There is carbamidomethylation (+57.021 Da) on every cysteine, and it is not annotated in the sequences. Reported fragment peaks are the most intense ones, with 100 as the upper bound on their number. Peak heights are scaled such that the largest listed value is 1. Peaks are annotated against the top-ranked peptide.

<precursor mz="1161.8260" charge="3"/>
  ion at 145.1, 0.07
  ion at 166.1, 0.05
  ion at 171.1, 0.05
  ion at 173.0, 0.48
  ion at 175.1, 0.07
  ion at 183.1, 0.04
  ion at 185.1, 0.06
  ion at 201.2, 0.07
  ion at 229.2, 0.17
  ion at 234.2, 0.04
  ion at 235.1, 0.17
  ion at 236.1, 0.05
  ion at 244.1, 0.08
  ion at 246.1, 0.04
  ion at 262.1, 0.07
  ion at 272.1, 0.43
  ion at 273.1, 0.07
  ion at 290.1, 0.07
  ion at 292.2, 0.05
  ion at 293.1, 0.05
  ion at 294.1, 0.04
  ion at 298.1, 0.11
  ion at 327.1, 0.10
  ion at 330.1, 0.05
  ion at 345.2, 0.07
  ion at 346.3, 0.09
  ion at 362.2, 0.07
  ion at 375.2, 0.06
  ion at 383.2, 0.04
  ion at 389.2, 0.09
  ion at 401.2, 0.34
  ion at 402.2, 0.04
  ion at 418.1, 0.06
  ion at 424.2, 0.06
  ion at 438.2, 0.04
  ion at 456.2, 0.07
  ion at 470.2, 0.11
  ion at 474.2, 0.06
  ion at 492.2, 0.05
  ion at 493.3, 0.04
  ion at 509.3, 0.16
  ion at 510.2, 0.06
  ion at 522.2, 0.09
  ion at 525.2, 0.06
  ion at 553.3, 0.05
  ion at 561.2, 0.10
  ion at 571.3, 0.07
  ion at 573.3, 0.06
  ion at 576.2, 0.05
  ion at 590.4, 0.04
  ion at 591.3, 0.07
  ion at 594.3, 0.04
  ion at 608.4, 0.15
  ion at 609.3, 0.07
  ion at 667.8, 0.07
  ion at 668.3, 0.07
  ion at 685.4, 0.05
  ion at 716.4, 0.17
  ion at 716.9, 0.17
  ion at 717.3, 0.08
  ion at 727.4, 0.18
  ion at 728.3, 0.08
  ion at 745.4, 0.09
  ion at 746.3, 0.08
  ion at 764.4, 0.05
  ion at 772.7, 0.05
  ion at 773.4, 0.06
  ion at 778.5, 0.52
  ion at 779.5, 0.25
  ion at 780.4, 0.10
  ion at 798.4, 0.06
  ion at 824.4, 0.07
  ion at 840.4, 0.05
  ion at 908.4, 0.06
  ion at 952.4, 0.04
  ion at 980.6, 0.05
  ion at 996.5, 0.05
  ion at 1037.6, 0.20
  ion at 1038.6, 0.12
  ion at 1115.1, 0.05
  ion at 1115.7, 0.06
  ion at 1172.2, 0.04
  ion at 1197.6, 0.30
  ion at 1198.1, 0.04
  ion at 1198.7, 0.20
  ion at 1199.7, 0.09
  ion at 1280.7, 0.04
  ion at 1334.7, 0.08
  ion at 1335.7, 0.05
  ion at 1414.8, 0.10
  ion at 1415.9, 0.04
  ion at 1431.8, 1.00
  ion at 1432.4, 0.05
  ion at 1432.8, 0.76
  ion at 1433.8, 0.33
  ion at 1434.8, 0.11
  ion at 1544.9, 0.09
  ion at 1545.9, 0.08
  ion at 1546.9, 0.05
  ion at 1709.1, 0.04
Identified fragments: y1 = 175.1, y3 = 346.3, y4 = 509.3, y5 = 608.4, y7 = 778.5, y9 = 980.6, y10 = 1037.6, y11 = 1197.6, y12 = 1334.7, y13 = 1431.8, y13 2+ = 716.4, y14 = 1544.9, y19 2+ = 1115.1, b1 = 173.0, b2 = 272.1, b3 = 401.2, b4 = 561.2, y4-NH3 = 492.2, y13-NH3 = 1414.8, b3-H2O = 383.2, b6-H2O = 745.4, b7-H2O = 908.4, b3 iso1 = 402.2, y4 iso1 = 510.2, y5 iso1 = 609.3, y7 iso1 = 779.5, y10 iso1 = 1038.6, y12 iso1 = 1335.7, y13-NH3 iso1 = 1415.9, y14 iso1 = 1545.9
Sequence: [+43.0058]-EVECTTYSEICTMEYIPHCGSDGIVYGNR (confidence 80%) or [+43.0058]-EVECTTYSEICTMEYLPHCGSDGIVYGNR (confidence 5%)
The I/L forms fit the peaks equally well.
Observed mass: 3482.456 Da

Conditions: Cleavage enzyme: trypsin. The technique used to fragment the peptides was HCD. The fragment scans are low resolution (about ±0.5 m/z).